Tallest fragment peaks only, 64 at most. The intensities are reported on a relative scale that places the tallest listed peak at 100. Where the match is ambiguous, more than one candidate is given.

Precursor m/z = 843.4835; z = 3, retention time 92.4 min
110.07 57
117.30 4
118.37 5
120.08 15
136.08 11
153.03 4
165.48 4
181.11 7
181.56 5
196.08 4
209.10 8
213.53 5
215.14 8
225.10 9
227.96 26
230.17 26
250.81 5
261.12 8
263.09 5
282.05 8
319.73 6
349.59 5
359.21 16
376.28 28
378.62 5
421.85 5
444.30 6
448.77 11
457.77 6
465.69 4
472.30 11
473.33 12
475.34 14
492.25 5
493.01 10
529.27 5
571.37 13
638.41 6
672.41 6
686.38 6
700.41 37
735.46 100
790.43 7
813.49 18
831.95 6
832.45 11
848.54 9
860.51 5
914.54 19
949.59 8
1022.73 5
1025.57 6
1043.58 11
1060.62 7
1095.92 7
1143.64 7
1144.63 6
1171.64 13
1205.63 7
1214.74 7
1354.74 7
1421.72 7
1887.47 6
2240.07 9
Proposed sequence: (+229.16)-EIVELTEQISHATIPYVK(+229.16)
Confidence in the match: confident
Bonds covered: 14 of 17
Peak annotations:
110.07: imm(H)
136.08: imm(Y)
181.11: internal HA-CO
209.10: internal HA
215.14: internal LT
225.10: internal SH
230.17: tag ion
261.12: internal PY
359.21: b(1)
376.28: y(1)
444.30: a(2)
472.30: b(2)
475.34: y(2)
571.37: b(3)
638.41: y(3)
686.38: y(16)³⁺
700.41: b(4)
735.46: y(4)
790.43: b(12)²⁺
813.49: b(5)
831.95: b(13)-H2O²⁺
832.45: b(13)-H2O²⁺ 13C
848.54: y(5)
914.54: b(6)
949.59: y(6)
1025.57: b(7)-H2O
1043.58: b(7)
1143.64: a(8)
1171.64: b(8)
1354.74: b(10)-NH3

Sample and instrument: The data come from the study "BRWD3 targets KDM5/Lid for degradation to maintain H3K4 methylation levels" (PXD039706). Sample: Drosophila melanogaster. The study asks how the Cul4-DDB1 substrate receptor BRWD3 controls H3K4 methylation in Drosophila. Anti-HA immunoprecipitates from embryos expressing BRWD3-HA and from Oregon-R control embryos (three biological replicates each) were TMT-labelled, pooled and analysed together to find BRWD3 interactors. Recorded for this sample: material: embryos; time: 18-24 h after egg laying; extract: anti-HA immunoprecipitation; mixed conditions: BRWD3-HA IP and Oregon-R control IP, 3 replicates each. The proteins had been digested by trypsin. Fragmentation was carried out by HCD, with Orbitrap Fusion as the instrument.